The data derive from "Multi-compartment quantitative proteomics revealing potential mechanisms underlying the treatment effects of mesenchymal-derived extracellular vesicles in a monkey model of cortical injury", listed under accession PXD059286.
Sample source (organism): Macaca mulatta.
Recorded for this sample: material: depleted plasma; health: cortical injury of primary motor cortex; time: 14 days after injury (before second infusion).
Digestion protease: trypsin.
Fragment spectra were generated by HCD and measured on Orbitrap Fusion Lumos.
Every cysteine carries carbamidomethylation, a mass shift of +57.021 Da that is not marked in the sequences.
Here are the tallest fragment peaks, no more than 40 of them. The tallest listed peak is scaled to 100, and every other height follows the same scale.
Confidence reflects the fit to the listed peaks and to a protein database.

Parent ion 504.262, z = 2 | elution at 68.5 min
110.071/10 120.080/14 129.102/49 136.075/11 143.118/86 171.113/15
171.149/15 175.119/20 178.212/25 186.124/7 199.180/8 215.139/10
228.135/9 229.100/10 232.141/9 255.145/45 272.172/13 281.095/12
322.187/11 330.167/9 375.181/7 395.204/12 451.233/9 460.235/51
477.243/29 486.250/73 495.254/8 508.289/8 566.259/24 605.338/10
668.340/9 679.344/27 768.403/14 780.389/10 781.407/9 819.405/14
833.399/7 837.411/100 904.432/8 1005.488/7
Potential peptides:
  GIGTLDEFR (99%)
Molecular formula: C44H70N12O15 | Theoretical neutral mass: 1006.5084 Da | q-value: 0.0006 | Observed mass: 1006.509 Da | Order not fixed by the main ion series: G1-I2
Ions assigned: y1 175.119; y2 322.187; y3 451.233; y4 566.259; y5 679.344; y6 780.389; y7 837.411; b2 171.113; b3 228.135; b8 833.399; y7-H2O 819.405; a2 143.118; prec-H2O++ 495.254; internal TL 215.139; internal TLD 330.167; imm F 120.080